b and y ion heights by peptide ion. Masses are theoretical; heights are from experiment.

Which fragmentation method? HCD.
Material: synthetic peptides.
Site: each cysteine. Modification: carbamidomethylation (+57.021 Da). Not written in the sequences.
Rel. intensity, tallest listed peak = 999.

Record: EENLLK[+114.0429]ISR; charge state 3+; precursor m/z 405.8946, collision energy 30
<pre>
375.235 | 999 <y3>
262.151 | 559 <y2>
309.190 | 280 <y4(2+)>
617.373 | 250 <y4>
365.732 | 170 <y5(2+)>
175.119 | 150 <y1>
373.135 | 130 <b3>
730.457 | 90 <y5>
259.092 | 50 <b2>
486.219 | 50 <b4>
422.274 | 40 <y6(2+)>
843.541 | 20 <y6>
599.304 | 10 <b5>
</pre>

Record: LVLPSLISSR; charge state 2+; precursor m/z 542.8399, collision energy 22
<pre>
759.436 | 999 <y7>
436.764 | 809 <y8(2+)>
213.160 | 669 <b2>
380.222 | 460 <y7(2+)>
326.244 | 330 <b3>
872.520 | 330 <y8>
462.267 | 40 <y4>
662.383 | 40 <y6>
349.183 | 20 <y3>
971.588 | 20 <y9>
575.351 | 10 <y5>
623.413 | 10 <b6>
</pre>

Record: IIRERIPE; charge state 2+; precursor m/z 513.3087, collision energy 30
<pre>
245.113 | 999 <y2>
334.714 | 519 <b5(2+)>
391.256 | 320 <b6(2+)>
514.298 | 220 <y4>
439.782 | 160 <b7(2+)>
512.319 | 150 <b4>
643.341 | 150 <y5>
227.175 | 100 <b2>
358.197 | 90 <y3>
400.225 | 90 <y6(2+)>
456.767 | 70 <y7(2+)>
383.277 | 50 <b3>
</pre>

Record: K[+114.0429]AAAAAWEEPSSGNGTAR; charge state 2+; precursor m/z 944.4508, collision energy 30
<pre>
846.406 | 999 <y9>
1290.571 | 559 <y12>
1104.492 | 529 <y11>
975.449 | 470 <y10>
1361.608 | 470 <y13>
527.294 | 420 <b5>
385.219 | 360 <b3>
1432.645 | 350 <y14>
456.257 | 320 <b4>
598.331 | 310 <b6>
314.182 | 250 <b2>
1574.719 | 250 <y16>
1503.682 | 230 <y15>
1042.495 | 210 <b9>
784.410 | 190 <b7>
913.453 | 150 <b8>
749.354 | 80 <y8>
175.119 | 70 <y1>
662.322 | 50 <y7>
</pre>

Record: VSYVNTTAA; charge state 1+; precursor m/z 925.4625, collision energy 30
<pre>
350.171 | 999 <b3>
449.239 | 328 <b4>
563.282 | 224 <b5>
262.140 | 134 <y3>
477.230 | 119 <y5>
187.108 | 89 <b2>
664.330 | 75 <b6>
576.299 | 60 <y6>
765.378 | 60 <b7>
161.092 | 45 <y2>
363.187 | 45 <y4>
</pre>

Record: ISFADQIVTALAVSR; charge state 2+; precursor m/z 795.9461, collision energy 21
<pre>
816.494 | 999 <y8>
717.425 | 559 <y7>
929.578 | 370 <y9>
695.888 | 360 <y13(2+)>
1172.663 | 350 <y11>
262.151 | 300 <y2>
432.257 | 290 <y4>
775.398 | 280 <b7>
662.314 | 270 <b6>
616.378 | 250 <y6>
545.341 | 230 <y5>
1057.636 | 210 <y10>
361.219 | 200 <y3>
1243.700 | 180 <y12>
534.256 | 170 <b5>
874.467 | 150 <b8>
348.192 | 120 <b3>
739.404 | 120 <y14(2+)>
</pre>

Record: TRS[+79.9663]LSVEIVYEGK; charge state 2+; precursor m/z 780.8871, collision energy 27
<pre>
204.134 | 999 <y2>
1065.534 | 869 <b9>
496.240 | 799 <y4>
1357.640 | 529 <b11>
595.309 | 509 <y5>
333.177 | 500 <y3>
730.363 | 460 <y12(2+)>
966.466 | 450 <b8>
147.113 | 410 <y1>
1228.597 | 380 <b10>
1136.620 | 370 <y10>
853.382 | 360 <b7>
1023.536 | 310 <y9>
425.154 | 260 <b3>
533.271 | 260 <b9(2+)>
258.156 | 160 <b2>
</pre>

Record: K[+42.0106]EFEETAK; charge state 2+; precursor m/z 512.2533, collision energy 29
<pre>
724.351 | 999 <y6>
853.394 | 390 <y7>
300.155 | 330 <b2>
577.283 | 180 <y5>
147.113 | 130 <y1>
319.198 | 130 <y3>
448.240 | 120 <y4>
218.150 | 90 <y2>
447.224 | 90 <b3>
576.266 | 30 <b4>
705.309 | 20 <b5>
</pre>

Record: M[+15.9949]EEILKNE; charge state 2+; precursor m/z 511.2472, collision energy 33
<pre>
406.128 | 999 <b3>
390.198 | 949 <y3>
277.085 | 719 <b2>
262.103 | 649 <y2>
503.282 | 579 <y4>
519.212 | 360 <b4>
148.060 | 270 <y1>
616.366 | 270 <y5>
745.409 | 230 <y6>
874.452 | 100 <y7>
632.296 | 80 <b5>
</pre>

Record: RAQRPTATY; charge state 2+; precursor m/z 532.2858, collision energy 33
<pre>
283.129 | 999 <y2>
441.749 | 988 <b8(2+)>
182.081 | 733 <y1>
391.225 | 521 <b7(2+)>
552.266 | 500 <y5>
355.706 | 383 <b6(2+)>
512.305 | 361 <b4>
907.463 | 287 <y8>
356.204 | 170 <b3>
256.656 | 149 <b4(2+)>
781.443 | 117 <b7>
836.426 | 74 <y7>
354.166 | 64 <y3>
305.183 | 42 <b5(2+)>
</pre>

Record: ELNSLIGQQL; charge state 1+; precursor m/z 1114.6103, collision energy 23
<pre>
670.377 | 999 <b6>
983.516 | 759 <b9>
558.325 | 679 <y5>
557.293 | 579 <b5>
855.457 | 579 <b8>
872.484 | 220 <y8>
727.398 | 160 <b7>
445.241 | 140 <y4>
758.441 | 140 <y7>
671.409 | 130 <y6>
388.219 | 90 <y3>
260.160 | 70 <y2>
444.209 | 60 <b4>
</pre>